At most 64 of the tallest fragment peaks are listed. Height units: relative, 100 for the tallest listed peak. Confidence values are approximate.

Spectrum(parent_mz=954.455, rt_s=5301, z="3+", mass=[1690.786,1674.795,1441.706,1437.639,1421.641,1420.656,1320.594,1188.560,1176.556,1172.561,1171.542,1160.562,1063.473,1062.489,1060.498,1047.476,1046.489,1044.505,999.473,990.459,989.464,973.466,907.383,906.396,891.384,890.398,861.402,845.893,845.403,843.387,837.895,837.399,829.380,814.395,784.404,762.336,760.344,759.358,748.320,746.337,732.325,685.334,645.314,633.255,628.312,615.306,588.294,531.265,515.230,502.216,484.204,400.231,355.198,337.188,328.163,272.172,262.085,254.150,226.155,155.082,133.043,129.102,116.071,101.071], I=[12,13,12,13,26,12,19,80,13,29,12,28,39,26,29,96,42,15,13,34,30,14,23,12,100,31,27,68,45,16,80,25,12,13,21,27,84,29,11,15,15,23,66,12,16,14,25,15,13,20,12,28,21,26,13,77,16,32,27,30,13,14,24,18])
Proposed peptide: ISGEDLM[Oxidation]VQAQPGVTC[Carbamidomethyl]LGVMNGGMQPR (confidence 99%)
Calculated monoisotopic mass: 2860.3340 Da
Backbone bonds with an ion: 15 of 26
Precursor neutral mass: 2860.343 Da
Residues the ladder does not order: I1-D5, P12-V14, T15-L17, G18-V19, G23-M24, P26-R27
Labelled peaks:
b(11): 1188.56
y(2): 272.17
y(6): 645.31
y(10): 1046.49
b(9) 13C: 990.46
int(PGV): 254.15
y(8): 890.40
b(9): 989.46
y(7): 759.36
b(10): 1060.50
y(3): 400.23
a(11): 1160.56
b(7): 762.34
b(8): 861.40
y(5): 588.29
y(16)^2: 837.40
int(PGVT): 355.20
b(5): 502.22
immonium Q: 101.07
b(8)-H2O: 843.39
int(PGVTC[Carbamidomethyl]L): 628.31
b(6): 615.31
immonium C(cam): 133.04
y(10)-NH3^2: 515.23
int(QAQ): 328.16
y(13): 1420.66
b(14): 1441.71
b(5)-H2O: 484.20
b(11)-NH3: 1171.54

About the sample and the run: Digestion was done with trypsin. Note that the data were acquired on Orbitrap Exploris 480 with HCD fragmentation.